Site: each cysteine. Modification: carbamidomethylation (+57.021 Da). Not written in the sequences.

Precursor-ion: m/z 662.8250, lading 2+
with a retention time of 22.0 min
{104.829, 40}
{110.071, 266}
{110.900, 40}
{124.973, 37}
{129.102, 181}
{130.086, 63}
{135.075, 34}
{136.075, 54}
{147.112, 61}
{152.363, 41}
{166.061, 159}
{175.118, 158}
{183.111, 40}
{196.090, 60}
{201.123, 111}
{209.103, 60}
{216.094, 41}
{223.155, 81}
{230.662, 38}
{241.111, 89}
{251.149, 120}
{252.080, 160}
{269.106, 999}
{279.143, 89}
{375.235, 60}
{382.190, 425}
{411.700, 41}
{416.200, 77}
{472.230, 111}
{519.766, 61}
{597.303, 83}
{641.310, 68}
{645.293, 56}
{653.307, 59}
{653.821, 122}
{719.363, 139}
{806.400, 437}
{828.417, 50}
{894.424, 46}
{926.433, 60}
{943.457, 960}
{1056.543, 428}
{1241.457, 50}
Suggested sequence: MHIHSTNEVTR - 0.99
PTMs: none
Calculated mass: 1323.6354 Da
Error: +0.1 ppm
Explained intensity: 75%
Bond coverage: 7 of 10
Neutral mass: 1323.635 Da
Order not shown by the fragments: T6-E8, V9-T10
Fragment matches:
b2: 269.106
y8: 943.457
y7: 806.400
y9: 1056.543
b3: 382.190
imm H: 110.071
y1: 175.118
y6: 719.363
p-H2O++: 653.821
internal HI: 251.149
y8++: 472.230
internal VT: 201.123
a2: 241.111
y10++: 597.303
internal HI-CO: 223.155
y9-H2O++: 519.766
y3: 375.235
y8-NH3: 926.433
internal VT-H2O: 183.111

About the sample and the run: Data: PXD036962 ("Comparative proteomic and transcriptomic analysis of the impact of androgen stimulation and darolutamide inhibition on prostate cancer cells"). The sample comes from Homo sapiens. Recorded for this sample: strain: VCaP; material: prostate cancer cell line. The proteins underwent trypsin digestion. Fragmentation by HCD; spectra measured on Q Exactive Plus.